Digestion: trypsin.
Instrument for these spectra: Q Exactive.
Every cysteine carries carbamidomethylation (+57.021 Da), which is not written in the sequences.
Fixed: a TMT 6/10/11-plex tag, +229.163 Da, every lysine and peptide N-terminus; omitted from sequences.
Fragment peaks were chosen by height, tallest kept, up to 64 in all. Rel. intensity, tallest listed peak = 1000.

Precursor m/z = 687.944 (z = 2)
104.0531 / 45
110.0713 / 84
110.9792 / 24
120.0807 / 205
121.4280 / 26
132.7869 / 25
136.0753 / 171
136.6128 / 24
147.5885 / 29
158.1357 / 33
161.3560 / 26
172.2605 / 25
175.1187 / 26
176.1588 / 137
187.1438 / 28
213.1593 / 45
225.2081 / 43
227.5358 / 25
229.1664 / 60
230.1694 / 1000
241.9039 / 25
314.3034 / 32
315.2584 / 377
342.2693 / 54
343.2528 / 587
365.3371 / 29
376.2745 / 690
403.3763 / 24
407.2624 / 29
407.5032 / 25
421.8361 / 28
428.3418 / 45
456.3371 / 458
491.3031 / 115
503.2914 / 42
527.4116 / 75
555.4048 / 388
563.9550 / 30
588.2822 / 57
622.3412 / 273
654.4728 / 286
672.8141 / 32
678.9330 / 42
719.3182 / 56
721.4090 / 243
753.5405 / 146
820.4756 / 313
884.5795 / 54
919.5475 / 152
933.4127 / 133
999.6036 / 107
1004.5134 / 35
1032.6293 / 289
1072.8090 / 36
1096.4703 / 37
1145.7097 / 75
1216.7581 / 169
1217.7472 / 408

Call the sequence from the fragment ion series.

The precursor, m/z 687.944 with charge state 2+, has neutral mass 1373.873 Da.

Start at 19.018 (water plus a proton) and follow the y series from the C-terminus:
y1 376.2745: +357.2567 = K(+229.16)
y2 491.3031: +115.0286 = D
y3 622.3412: +131.0381 = M
y4 721.4090: +99.0678 = V
y5 820.4756: +99.0666 = V
y6 919.5475: +99.0719 = V
y7 1032.6293: +113.0818 = L/I
MH+ exceeds the last y ion by 342.25, corresponding to L/I with the terminal +229.16

b series, read from the N-terminus, beginning at a proton (1.007):
b1 343.2528: +342.2455 = L/I with the terminal +229.16
b2 456.3371: +113.0843 = L/I
b3 555.4048: +99.0677 = V
b4 654.4728: +99.0680 = V
b5 753.5405: +99.0677 = V
b6 884.5795: +131.0390 = M
b7 999.6036: +115.0241 = D
Taking water and the last b ion from MH+ leaves 357.27 = K(+229.16)

ILVVVMDK, calculated mass 1373.872 Da, is the peptide that was matched. The steps do not tell L from I, so the letters chosen there are not shown by the ladders.

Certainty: 99%
Identified fragments:
104.0531,imm M
213.1593,internal-LV
230.1694,intact tag
315.2584,a1
343.2528,b1
376.2745,y1
428.3418,a2
456.3371,b2
491.3031,y2
527.4116,a3
555.4048,b3
622.3412,y3
654.4728,b4
678.9330,precursor-H2O++
721.4090,y4
753.5405,b5
820.4756,y5
884.5795,b6
919.5475,y6
999.6036,b7
1032.6293,y7